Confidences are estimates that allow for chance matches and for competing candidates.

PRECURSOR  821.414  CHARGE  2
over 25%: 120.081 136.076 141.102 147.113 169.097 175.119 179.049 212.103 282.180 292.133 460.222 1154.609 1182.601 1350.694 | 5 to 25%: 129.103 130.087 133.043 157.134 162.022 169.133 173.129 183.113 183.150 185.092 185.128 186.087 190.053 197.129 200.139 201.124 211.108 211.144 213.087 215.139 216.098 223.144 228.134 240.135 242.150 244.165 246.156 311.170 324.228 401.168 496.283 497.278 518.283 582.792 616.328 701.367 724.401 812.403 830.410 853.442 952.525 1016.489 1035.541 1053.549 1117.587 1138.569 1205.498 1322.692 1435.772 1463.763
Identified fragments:
y1: 179.049
y2: 292.133
y4: 460.222
b4: 496.283
b6: 724.401
b7: 853.442
b9: 1053.549
b10: 1182.601
b12: 1350.694
b13: 1463.763
b9-H2O: 1035.541
b9-H2O++: 518.283
b10-H2O++: 582.792
a10: 1154.609
a12: 1322.692
a13: 1435.772
precursor-H2O++: 812.403
internal PAL: 282.180
imm C(cam): 133.043
Suggested sequence: RLPEVEEVTEPALC(+57.02) (high)
Monoisotopic mass: 1640.8080 Da; Matched intensity: 44%; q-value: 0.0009; From protein: Beta-catenin-like protein hmp-2 (hmp-2, O44326); Protein's organism: Caenorhabditis elegans; Observed mass: 1640.813 Da; Residues whose order the peaks leave open: R1-E4, V5-E6, V8-T9, P11-A12

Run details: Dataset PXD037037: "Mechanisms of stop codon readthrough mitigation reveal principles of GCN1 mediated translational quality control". Organisms in this study: Caenorhabditis elegans and Homo sapiens. Proteolysis was carried out with trypsin. Setup: Q Exactive HF, HCD.